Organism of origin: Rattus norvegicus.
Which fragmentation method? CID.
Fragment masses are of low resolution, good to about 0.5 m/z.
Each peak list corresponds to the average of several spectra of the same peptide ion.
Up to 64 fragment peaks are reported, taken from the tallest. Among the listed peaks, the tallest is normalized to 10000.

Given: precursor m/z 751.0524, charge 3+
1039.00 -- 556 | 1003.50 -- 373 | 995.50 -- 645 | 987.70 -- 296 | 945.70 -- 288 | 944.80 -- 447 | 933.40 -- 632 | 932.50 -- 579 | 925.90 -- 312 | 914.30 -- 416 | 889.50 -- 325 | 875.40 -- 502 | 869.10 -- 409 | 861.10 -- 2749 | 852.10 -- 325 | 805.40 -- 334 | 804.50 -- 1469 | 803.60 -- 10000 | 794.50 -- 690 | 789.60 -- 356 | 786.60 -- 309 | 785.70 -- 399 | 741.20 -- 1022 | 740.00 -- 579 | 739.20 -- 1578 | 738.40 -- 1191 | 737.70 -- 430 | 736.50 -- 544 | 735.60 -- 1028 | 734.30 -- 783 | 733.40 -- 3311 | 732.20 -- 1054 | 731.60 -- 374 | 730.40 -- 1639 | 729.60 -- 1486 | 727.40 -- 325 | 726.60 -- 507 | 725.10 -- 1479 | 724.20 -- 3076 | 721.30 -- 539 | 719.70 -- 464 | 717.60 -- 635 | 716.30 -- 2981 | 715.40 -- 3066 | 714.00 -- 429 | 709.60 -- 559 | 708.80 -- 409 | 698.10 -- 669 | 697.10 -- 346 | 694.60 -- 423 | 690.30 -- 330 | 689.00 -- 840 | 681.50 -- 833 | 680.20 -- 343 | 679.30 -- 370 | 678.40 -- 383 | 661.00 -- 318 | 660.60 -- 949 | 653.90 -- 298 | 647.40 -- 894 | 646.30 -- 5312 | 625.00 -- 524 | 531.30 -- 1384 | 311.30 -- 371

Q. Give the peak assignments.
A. 531.30 is y5, 646.30 is y6 +D, 733.40 is y7 +S, 932.50 is y10 +GAA, 1003.50 is y11 +A, 715.40 is y17²⁺, 625.00 is b14²⁺, 660.60 is b15²⁺ +A, 689.00 is b16²⁺ +G, 724.20 is b17²⁺ +A, 803.60 is b19²⁺ +AS, 861.10 is b20²⁺ +D, 995.50 is b23²⁺ +PAT, 1039.00 is b24²⁺ +S, 647.40 is y6 isotope, 734.30 is y7 isotope

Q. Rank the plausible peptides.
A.
- TALPGRPEAAAAAAAGAASDPATSR - almost certain, 99%

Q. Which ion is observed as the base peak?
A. m/z 803.60 is assigned as b19²⁺, that is, the first 19 residues (TALPGRPEAAAAAAAGAAS), charge 2+.

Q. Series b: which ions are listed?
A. b14, b15, b16, b17, b19, b20, b23 and b24.